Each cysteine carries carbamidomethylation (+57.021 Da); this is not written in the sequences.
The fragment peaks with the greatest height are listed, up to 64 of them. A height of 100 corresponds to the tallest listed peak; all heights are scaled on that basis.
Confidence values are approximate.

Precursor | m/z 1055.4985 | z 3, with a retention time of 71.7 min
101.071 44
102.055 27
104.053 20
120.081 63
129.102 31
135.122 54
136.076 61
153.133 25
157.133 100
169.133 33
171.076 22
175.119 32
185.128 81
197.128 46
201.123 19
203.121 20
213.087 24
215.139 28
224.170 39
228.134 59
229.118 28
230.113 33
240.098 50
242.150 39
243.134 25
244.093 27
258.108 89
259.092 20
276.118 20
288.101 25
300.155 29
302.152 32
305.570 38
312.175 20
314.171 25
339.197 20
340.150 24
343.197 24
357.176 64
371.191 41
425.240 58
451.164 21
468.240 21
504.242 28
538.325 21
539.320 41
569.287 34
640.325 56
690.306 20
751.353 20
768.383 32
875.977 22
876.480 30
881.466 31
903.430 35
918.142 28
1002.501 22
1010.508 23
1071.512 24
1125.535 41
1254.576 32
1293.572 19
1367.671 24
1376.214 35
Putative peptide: ALETQMEEMK(+6)TQLEELEDELQATEDAK(+6)
Confidence: 0.99
Alternative assignments: none found
Share of listed intensity explained: 37%
Bond coverage: 14 of 26
Protein match: Myosin-11 (Myh11, Q69ZX3)
Residues: 1548-1574
Protein's organism: Mus musculus
Measured neutral mass: 3163.474 Da
What each peak is: 101.071 is imm Q | 102.055 is imm E | 104.053 is imm M | 135.122 is y(1)-18 | 153.133 is y(1) | 157.133 is a(2) | 185.128 is b(2) | 224.170 is y(2) | 314.171 is b(3) | 339.197 is y(3) | 343.197 is internal TQL | 371.191 is internal QLE | 468.240 is y(4) | 569.287 is y(5) | 640.325 is y(6) | 751.353 is y(7)-17 | 768.383 is y(7) | 881.466 is y(8) | 1010.508 is y(9) | 1125.535 is y(10) | 1254.576 is y(11) | 1367.671 is y(12)

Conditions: Species: Mus musculus. Recorded for this sample: treatment: pulsed SILAC heavy lysine diet. Cleaved with trypsin. The fragmentation method was HCD.